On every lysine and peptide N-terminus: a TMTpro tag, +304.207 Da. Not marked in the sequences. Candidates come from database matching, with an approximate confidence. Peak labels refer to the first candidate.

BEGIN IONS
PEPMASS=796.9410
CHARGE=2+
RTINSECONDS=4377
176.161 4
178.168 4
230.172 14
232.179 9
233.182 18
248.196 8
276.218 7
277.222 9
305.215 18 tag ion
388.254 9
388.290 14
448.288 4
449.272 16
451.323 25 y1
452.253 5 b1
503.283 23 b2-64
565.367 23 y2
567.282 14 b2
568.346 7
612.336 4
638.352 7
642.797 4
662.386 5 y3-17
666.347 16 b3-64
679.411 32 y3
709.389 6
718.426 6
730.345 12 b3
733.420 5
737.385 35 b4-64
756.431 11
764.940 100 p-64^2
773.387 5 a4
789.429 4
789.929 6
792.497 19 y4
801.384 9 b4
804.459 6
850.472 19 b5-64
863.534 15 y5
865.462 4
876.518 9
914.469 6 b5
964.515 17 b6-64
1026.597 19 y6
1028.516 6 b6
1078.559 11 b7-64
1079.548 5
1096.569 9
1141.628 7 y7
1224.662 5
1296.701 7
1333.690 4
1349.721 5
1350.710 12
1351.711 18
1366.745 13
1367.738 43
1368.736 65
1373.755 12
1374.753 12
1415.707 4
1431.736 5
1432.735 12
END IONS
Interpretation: M[+15.9949]DYALNNK
Assignment confidence: 99%
Modifications: oxidation on M1 | Chemical formula: C57[13C]14H115N13[15N]4O21S | Calculated monoisotopic mass: 1591.8525 Da | Precursor error: +9.4 ppm | Protein match: Rap guanine nucleotide exchange factor 4 (Rapgef4, Q9EQZ6) | Position in protein: 567-574 | Observed mass: 1591.867 Da | Residues whose order the peaks leave open: none

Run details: The origin of the sample is Mus musculus. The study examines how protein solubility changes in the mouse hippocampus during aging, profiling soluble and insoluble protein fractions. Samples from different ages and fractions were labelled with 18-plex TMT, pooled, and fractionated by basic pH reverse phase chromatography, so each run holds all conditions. Sample conditions: run type: fraction series; material: hippocampus; fraction: 6. Proteolysis: trypsin. Fragmentation by HCD; spectra measured on Orbitrap Exploris 480.